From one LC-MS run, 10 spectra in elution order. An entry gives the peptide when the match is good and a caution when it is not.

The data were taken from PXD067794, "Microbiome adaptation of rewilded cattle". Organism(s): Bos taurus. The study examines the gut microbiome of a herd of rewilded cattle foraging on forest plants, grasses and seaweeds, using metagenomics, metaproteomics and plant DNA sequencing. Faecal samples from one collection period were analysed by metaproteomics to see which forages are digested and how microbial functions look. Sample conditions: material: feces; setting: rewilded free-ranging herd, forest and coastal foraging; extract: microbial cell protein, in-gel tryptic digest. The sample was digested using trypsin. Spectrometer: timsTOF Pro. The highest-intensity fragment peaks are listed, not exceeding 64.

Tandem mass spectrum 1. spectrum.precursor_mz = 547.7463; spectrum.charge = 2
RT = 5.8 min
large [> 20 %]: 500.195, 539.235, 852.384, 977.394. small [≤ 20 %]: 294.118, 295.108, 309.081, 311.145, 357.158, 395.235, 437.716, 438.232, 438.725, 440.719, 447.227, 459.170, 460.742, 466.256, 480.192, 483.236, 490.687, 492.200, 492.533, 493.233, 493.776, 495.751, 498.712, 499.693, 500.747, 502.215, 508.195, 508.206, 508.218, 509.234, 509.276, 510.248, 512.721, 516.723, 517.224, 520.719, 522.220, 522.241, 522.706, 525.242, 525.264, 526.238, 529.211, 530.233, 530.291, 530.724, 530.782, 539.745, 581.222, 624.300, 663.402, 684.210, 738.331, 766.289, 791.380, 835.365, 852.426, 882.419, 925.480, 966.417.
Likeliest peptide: [+57.0215]-ANNNDNTFK
Confidence in the match: 85%
Alternatives: something unlisted 15%
Error: -0.7 ppm
Taxon: Bos taurus
Measured neutral mass: 1093.478 Da
Annotation: b3 (357.158), y3 (395.235), y4 (509.276), p-NH3++ (539.235), y5 (624.300), y6 (738.331), y7-NH3 (835.365), y7 (852.384), y8 (966.417)

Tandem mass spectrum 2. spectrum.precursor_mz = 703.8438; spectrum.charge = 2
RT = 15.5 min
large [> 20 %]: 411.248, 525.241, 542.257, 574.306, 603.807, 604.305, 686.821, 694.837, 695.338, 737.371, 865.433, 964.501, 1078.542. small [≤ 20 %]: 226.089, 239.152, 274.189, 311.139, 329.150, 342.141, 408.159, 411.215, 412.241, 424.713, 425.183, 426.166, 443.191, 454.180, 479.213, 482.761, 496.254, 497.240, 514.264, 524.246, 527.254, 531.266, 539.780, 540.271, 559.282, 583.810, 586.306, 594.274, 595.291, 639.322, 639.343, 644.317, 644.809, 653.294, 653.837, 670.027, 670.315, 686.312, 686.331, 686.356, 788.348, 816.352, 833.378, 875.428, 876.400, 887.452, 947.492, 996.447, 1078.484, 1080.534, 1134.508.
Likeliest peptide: Q[+0.9840]AQNVQYYHVR
Confidence in the match: 95%
Error: -0.6 ppm
Taxon: Bos taurus
Measured neutral mass: 1405.673 Da
Annotation: y2 (274.189), b3-H2O (311.139), b3 (329.150), y3 (411.248), y6-NH3++ (424.713), b4-H2O (425.183), b4-NH3 (426.166), b4 (443.191), y7++ (482.761), a5 (514.264), b5-H2O (524.246), y8-NH3++ (531.266), y8++ (539.780), b5 (542.257), y4 (574.306), y9-NH3++ (595.291), y9++ (603.807), y9++ iso1 (604.305), y10++ (639.322), b6-NH3 (653.294), b6 (670.315), p-H2O++ (694.837), p-NH3++ (695.338), y5 (737.371), b7-NH3 (816.352), b7 (833.378), y6 (865.433), y7-NH3 (947.492), y7 (964.501), b8 (996.447), y8 (1078.542)

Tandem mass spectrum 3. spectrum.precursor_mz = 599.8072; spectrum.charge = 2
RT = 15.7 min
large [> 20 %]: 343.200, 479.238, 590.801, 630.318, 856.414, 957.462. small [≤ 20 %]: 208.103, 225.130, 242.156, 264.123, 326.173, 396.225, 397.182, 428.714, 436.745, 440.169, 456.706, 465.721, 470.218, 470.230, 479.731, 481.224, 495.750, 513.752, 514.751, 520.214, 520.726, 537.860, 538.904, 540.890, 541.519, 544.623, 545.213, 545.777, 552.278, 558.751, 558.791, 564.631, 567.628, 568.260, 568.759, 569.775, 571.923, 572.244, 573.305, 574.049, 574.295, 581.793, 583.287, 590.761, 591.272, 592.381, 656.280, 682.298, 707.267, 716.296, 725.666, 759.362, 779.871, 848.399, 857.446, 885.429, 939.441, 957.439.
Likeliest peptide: LQTPEPTQQ[+0.9840]R
Confidence in the match: 30%
Alternatives: LQTPEPTQ[+0.9840]QR 25%; something unlisted 45%
These differ only in where the modification sits.
Measured neutral mass: 1197.600 Da
Annotation (top candidate): b3-NH3 (326.173), b3 (343.200), y7++ (428.714), y8-H2O++ (470.230), y8++ (479.238), p-H2O++ (590.801), y5 (630.318), internal PEPTQQ[+0.9840] (682.298), y6 (759.362), y7 (856.414), y8-H2O (939.441), y8 (957.462)

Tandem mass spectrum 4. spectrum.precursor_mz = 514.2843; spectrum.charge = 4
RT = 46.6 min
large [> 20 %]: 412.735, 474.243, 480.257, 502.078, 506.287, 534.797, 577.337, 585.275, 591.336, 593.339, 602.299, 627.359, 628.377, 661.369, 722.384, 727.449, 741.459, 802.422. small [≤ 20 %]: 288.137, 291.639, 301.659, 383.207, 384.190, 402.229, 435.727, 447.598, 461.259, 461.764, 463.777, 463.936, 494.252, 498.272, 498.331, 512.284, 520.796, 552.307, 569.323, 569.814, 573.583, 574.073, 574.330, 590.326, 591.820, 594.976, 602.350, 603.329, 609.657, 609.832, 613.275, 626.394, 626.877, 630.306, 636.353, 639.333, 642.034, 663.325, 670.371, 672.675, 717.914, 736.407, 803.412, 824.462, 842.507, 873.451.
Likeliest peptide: KARPQ[+0.9840]ELPFLASIQNQGR
Confidence in the match: 85%
Alternatives: something unlisted 15%
Error: +0.6 ppm
Taxon: Bos taurus
Measured neutral mass: 2053.108 Da
Annotation: b7++ (412.735), b8++ (461.259), y4 (474.243), b9++ (534.797), y5-NH3 (585.275), b10++ (591.336), y5 (602.299), b12-H2O++ (661.369), b12++ (670.371), b13-H2O++ (717.914), y7 (802.422), b7 (824.462), y8 (873.451)

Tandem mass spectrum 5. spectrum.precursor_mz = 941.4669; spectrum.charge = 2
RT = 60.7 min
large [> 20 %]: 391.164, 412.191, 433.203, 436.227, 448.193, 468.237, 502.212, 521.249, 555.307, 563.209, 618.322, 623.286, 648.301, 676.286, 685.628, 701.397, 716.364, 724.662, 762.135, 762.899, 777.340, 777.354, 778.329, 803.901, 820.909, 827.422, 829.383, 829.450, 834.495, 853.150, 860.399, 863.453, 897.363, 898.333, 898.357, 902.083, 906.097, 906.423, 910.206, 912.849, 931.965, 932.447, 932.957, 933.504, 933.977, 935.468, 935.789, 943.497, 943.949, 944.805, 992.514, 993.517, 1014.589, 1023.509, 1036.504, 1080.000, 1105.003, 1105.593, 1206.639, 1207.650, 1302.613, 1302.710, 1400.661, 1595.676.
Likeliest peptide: FQDGDLTLYQS[+27.9949]NAILR
Confidence in the match: 80%
Alternatives: something unlisted 20%
Measured neutral mass: 1880.919 Da
Annotation: b3 (391.164), b5 (563.209), a6 (648.301), b6 (676.286), y6 (701.397), b7 (777.340), y14++ (803.901), y7 (829.450), p-H2O++ (932.447), p-NH3++ (932.957), y8 (992.514), y9 (1105.593), y10 (1206.639), y10 iso1 (1207.650), y11-NH3 (1302.710)

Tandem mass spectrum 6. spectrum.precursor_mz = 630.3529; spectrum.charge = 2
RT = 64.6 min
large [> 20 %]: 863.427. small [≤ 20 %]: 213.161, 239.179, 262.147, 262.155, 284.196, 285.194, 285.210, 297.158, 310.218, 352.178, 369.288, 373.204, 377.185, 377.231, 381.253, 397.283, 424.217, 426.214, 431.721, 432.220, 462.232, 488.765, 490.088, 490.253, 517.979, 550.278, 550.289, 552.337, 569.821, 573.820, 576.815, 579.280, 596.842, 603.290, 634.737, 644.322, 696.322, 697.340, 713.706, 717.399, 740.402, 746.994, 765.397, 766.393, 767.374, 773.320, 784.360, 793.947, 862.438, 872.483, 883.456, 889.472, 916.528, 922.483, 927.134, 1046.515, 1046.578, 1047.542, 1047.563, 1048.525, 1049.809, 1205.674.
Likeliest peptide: LVALPFQ[+0.9840]LDSR
Confidence in the match: 80%
Alternatives: something unlisted 20%
Measured neutral mass: 1258.691 Da
Annotation: b2 (213.161), y2 (262.147), b3 (284.196), a4 (369.288), y3 (377.185), internal VALP (381.253), b4 (397.283), y7++ (432.220), y8++ (488.765), y4 (490.253), y10++ (573.820), y7 (863.427), y9 (1047.542)

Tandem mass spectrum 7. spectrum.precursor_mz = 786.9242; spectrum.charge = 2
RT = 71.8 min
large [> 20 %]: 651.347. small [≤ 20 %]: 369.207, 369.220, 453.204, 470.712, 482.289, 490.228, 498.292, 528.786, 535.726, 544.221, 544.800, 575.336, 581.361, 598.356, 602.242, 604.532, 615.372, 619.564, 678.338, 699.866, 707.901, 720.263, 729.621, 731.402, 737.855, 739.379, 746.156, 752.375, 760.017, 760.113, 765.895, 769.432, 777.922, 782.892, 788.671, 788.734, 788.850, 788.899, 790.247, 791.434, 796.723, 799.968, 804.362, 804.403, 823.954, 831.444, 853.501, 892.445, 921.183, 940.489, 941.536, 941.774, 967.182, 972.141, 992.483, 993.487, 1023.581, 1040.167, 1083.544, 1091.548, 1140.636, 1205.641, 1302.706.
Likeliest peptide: TGIPIVTSPYQIHF
Confidence in the match: 50%
Alternatives: something unlisted 50%
Measured neutral mass: 1571.834 Da
Annotation: b4 (369.207), b5 (482.289), internal PIVTS (498.292), b6 (581.361), y11++ (651.347), y12++ (707.901), b8 (769.432), p-H2O++ (777.922), y6 (804.403), y8 (992.483), y9 (1091.548)

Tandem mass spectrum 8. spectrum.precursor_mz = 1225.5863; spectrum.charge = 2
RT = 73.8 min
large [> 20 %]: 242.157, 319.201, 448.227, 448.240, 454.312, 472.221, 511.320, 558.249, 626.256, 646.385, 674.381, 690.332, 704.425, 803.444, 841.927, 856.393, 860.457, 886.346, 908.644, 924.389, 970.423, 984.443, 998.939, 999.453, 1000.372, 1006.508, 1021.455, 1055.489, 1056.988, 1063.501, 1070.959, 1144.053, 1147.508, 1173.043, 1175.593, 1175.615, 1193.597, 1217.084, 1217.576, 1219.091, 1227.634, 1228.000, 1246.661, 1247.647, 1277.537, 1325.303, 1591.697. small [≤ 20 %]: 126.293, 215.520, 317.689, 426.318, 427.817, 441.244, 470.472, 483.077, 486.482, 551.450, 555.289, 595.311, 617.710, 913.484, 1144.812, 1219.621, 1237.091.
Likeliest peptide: GALVLGYEGW[+15.9949]LAGYQM[+15.9949]NFETAK
Confidence in the match: 70%
Alternatives: something unlisted 30%
Measured neutral mass: 2449.158 Da
Annotation: y3 (319.201), y4 (448.240), b6 (511.320), y5 (595.311), b7 (674.381), b8 (803.444), y7 (856.393), b9 (860.457), y16++ (970.423), y8 (984.443), y17++ (998.939), y18++ (1055.489), y9 (1147.508), b11 (1175.615), p-CH4SO++ (1193.597), p-NH3++ (1217.084), b12 (1246.661)

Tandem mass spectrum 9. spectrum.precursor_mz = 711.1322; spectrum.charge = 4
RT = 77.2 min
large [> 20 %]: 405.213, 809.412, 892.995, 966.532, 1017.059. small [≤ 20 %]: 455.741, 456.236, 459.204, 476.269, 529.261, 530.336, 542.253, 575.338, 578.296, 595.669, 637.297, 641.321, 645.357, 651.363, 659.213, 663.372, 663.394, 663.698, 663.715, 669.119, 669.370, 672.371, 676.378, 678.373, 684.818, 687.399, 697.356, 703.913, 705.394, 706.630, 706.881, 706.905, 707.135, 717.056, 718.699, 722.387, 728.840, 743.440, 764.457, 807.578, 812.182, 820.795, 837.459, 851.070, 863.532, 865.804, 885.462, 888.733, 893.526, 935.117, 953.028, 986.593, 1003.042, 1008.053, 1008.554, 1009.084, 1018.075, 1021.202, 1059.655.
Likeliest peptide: LLSHSLLVTLASHLPSDFTPAVHASLD
Confidence in the match: 90%
Error: -2.7 ppm
Measured neutral mass: 2840.500 Da
Annotation: y8++ (405.213), y9++ (455.741), y10++ (529.261), b10-H2O++ (530.336), y5 (542.253), b17+++ (595.669), y6 (641.321), b19+++ (678.373), p-H2O++++ (706.630), p-NH3++++ (706.881), p-NH3++++ iso1 (707.135), b14++ (743.440), b7 (764.457), y8 (809.412), b8 (863.532), b25+++ (865.804), b17++ (892.995), b18++ (966.532), b19-H2O++ (1008.053), b19-H2O++ iso1 (1008.554), b19++ (1017.059), b10-H2O (1059.655)

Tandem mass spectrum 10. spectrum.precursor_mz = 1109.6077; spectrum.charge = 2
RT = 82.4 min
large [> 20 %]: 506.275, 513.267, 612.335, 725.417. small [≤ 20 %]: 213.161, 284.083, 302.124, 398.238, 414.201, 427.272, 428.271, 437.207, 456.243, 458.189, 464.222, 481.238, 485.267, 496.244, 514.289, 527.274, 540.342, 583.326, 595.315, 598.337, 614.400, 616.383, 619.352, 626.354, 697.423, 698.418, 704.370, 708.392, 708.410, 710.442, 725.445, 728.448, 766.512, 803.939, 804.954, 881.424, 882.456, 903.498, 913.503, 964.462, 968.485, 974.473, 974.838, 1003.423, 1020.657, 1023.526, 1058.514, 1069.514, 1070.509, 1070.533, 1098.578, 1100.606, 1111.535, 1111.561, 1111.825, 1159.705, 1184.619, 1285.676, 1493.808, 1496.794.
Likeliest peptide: GQDLVVLPLTITSDFIPSFR
Confidence in the match: 90%
Error: -1.7 ppm
Taxon: Bos taurus
Measured neutral mass: 2217.201 Da
Annotation: internal LV (213.161), b3-NH3 (284.083), b4 (414.201), internal QDLV (456.243), b5-NH3 (496.244), y4 (506.275), b5 (513.267), b6-NH3 (595.315), b6 (612.335), y5 (619.352), a7 (697.423), b7-NH3 (708.392), b7 (725.417), y14++ (803.939), y8 (968.485), y9 (1069.514), p-H2O++ (1100.606), y13 (1493.808)